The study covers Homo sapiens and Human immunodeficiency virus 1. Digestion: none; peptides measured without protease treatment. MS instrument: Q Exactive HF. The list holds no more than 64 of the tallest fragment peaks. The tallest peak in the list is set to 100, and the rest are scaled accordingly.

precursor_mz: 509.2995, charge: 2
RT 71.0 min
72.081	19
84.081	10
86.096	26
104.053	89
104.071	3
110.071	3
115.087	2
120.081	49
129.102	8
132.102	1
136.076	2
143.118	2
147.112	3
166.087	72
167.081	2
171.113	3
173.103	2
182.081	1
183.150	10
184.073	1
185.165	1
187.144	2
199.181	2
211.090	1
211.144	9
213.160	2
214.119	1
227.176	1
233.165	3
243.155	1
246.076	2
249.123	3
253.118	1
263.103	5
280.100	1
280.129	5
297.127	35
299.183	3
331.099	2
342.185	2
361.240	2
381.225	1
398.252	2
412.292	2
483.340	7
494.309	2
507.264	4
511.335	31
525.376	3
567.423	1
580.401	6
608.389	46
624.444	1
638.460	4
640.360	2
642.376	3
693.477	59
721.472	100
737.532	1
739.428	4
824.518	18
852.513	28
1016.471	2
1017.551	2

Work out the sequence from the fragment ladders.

In neutral form, the 2+ precursor at m/z 509.2995 has a mass of 1016.584 Da.

In the y series, reading runs from the C-terminus and begins at water plus a proton (19.018):
y1 166.087: +147.069 = F
y2 297.127: +131.040 = M
y4 507.264: +210.137 = a gap that could be L/I + P
Final y -> MH+: 510.33 = an open gap

b series read N-terminus first; origin at a proton (1.007):
b? 299.183: +298.176 = an open gap
b? 398.252: +99.069 = V
b? 511.335: +113.083 = L/I
b? 608.389: +97.054 = P
b? 721.472: +113.083 = L/I
b? 852.513: +131.041 = M
Subtracting water and the last b ion from MH+: 147.07 = F

The steps fix {298.176}VLPLMF, where a mass stands for residues that they leave open. L = Leu or Ile.

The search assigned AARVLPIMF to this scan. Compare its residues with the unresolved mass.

AAR accounts for the 298.176 gap (calc. 298.175).
Peptide mass: 1016.584 Da (calculated).

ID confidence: 99%
Assignments: 72.081 imm V | 86.096 imm L/I | 104.053 imm M | 115.087 a2 | 120.081 imm F | 166.087 y1 | 183.150 LP-CO internal | 185.165 VL-CO internal | 211.144 LP internal | 213.160 VL internal | 297.127 y2 | 299.183 b3 | 342.185 PIM internal | 361.240 b7(2+) | 381.225 b4-NH3 | 398.252 b4 | 483.340 a5 | 494.309 b5-NH3 | 507.264 y4 | 511.335 b5 | 608.389 b6 | 693.477 a7 | 721.472 b7 | 824.518 a8 | 852.513 b8
Probable co-eluting peptide: VAKLILVNF [z=2] - 171.113 b2 | 280.129 y2 | 412.292 b4 | 525.376 b5 | 638.460 b6 | 737.532 b7